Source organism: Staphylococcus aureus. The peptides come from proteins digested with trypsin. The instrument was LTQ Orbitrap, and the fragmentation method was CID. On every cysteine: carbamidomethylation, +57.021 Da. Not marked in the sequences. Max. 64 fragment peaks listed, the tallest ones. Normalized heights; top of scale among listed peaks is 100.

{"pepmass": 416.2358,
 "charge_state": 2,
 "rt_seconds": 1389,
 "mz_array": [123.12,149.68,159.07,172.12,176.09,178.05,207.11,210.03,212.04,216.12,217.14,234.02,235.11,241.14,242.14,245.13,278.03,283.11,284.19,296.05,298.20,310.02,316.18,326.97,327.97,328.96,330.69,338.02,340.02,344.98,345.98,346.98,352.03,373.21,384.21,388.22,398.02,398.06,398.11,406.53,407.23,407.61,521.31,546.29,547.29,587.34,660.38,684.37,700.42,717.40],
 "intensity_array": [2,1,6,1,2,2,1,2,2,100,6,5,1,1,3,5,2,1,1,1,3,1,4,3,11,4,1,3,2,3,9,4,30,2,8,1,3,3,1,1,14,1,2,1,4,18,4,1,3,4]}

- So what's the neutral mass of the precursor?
  Neutral mass: 830.457 Da; formula: (m/z − 1.00728) × 2.

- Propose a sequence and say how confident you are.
  MLTIPEK
Assignment confidence: very likely, 85%
Alternatives: another sequence or form - long shot, 15%

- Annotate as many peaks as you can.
  373.21 = y3, 587.34 = y5, 700.42 = y6, 245.13 = b2, 217.14 = a2, 407.23 = parent-H2O(2+)

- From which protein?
  Aldehyde-alcohol dehydrogenase (adhE, A0A811I4C6), residues 1 to 7; the same sequence is also encoded elsewhere (other genes: 5).

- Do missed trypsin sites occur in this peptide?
  No site was missed.